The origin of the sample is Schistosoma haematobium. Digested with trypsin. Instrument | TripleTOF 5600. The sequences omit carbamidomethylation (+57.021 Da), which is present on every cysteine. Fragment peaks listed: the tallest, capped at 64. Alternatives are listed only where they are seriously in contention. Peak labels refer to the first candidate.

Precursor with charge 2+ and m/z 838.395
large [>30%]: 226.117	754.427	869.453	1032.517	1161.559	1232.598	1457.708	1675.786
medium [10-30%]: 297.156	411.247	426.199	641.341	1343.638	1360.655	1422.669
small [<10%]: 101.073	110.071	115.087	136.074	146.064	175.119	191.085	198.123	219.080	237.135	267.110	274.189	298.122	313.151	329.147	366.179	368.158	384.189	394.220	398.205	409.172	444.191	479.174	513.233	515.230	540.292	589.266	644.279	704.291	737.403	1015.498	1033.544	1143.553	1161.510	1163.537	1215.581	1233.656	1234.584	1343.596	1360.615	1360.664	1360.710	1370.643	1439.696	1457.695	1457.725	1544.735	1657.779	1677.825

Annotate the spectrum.
  101.073 imm(Q)
  110.071 imm(H)
  136.074 imm(Y)
  175.119 y(1)
  191.085 a(2)
  198.123 int. PQ-CO
  219.080 b(2)
  226.117 int. PQ
  237.135 int. HV
  267.110 int. EH
  274.189 y(2)
  297.156 int. PQA
  298.122 b(3)-H2O
  313.151 int. SPQ
  329.147 int. QAE
  366.179 int. EHV
  368.158 int. TEH
  384.189 int. SPQA
  394.220 y(3)-NH3
  411.247 y(3)
  426.199 int. PQAE
  444.191 b(4)
  515.230 b(5)
  540.292 y(4)
  589.266 int. PQAEY
  641.341 y(5)
  644.279 b(6)
  704.291 int. PQAEYD
  737.403 y(6)-NH3
  754.427 y(6)
  869.453 y(7)
  1015.498 y(8)-NH3
  1032.517 y(8)
  1143.553 y(9)-H2O
  1161.559 y(9)
  1215.581 y(10)-NH3
  1232.598 y(10)
  1343.638 y(11)-NH3
  1360.655 y(11)
  1439.696 y(12)-H2O
  1457.708 y(12)
  1544.735 y(13)
  1675.786 prec

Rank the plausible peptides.
MSPQAEYDITEHVR [confident]